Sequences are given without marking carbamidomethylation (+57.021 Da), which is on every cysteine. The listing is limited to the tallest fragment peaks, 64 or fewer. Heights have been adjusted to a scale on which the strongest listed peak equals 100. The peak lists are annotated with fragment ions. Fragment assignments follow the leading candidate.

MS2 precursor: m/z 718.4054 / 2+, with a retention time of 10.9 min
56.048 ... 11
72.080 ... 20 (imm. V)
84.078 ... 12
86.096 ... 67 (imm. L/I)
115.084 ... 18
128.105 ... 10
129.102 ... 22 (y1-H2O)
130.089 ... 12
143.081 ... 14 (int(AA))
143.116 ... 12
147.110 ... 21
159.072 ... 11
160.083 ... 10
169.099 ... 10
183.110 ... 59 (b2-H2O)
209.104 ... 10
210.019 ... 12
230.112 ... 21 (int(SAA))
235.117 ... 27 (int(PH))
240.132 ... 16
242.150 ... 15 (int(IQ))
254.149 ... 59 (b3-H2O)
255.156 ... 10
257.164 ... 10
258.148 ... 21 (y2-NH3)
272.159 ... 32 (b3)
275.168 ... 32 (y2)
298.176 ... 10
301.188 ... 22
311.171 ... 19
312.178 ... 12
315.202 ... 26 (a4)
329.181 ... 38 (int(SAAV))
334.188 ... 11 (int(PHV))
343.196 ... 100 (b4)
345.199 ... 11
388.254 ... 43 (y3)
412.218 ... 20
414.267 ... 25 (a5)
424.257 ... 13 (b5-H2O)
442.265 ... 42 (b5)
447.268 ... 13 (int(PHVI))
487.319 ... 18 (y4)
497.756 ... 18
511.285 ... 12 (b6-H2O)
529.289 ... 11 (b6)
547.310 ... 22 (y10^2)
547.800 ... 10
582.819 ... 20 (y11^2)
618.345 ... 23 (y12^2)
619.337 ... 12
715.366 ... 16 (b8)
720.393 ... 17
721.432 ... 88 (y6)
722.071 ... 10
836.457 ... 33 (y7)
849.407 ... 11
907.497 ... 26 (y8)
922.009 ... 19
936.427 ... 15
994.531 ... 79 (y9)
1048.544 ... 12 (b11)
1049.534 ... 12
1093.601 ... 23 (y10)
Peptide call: LSAAVSADPHVIQK
P(correct): 0.99
Other possibilities: none
Modified residues: none | Chemical formula: C63H106N18O20 | Matched intensity: 73% | Cleavages seen: 10 of 13 | Cleavage: one end was not made by the enzyme | Order not fixed by the main ion series: L1-S2, P9-H10, Q13-K14

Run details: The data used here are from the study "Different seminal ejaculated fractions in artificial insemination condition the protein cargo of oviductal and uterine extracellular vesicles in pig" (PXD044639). The sample under study is from Sus scrofa domesticus. Conditions of this sample: strain: Large White x Landrace crossbred sows; time: day 6 after onset of estrus or insemination; method: Agilent 6550 Q-TOF, reversed-phase C18, positive ESI, auto MS/MS. The digestion used trypsin. Ions fragmented via CID.